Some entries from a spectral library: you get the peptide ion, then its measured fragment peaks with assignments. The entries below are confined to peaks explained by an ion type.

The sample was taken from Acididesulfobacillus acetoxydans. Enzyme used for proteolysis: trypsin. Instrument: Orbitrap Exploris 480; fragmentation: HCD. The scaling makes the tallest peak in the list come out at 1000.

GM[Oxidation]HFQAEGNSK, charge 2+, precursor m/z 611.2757
110.072 377 imm H,
129.103 258 y1-H2O,
130.087 75 y1-NH3,
147.114 117 y1,
205.066 72 b2,
216.136 63 y2-H2O,
234.146 153 y2,
257.141 75 int HF-CO,
278.126 215 b3-CH4SO,
285.138 79 int HF,
314.133 42 a3,
324.114 102 b3-H2O,
342.125 171 b3,
348.191 49 y3,
405.213 228 y4,
425.200 66 b4-CH4SO,
461.202 83 a4,
489.196 102 b4,
500.236 56 y9-H2O++,
500.733 90 y9-NH3++,
509.244 1000 y9++,
534.256 130 y5,
550.765 56 y10-CH4SO++,
579.273 814 p-CH4SO++,
582.765 48 y10++,
602.766 79 p-NH3++,
605.293 258 y6,
617.254 66 b5,
624.292 51 b6-CH4SO,
688.297 76 b6,
715.344 92 y7-H2O,
716.327 190 y7-NH3,
733.353 280 y7,
753.334 46 b7-CH4SO,
863.393 44 y8-NH3,
880.420 597 y8,
1011.437 44 b10-CH4SO,
1017.479 245 y9
Match confidence: 0.99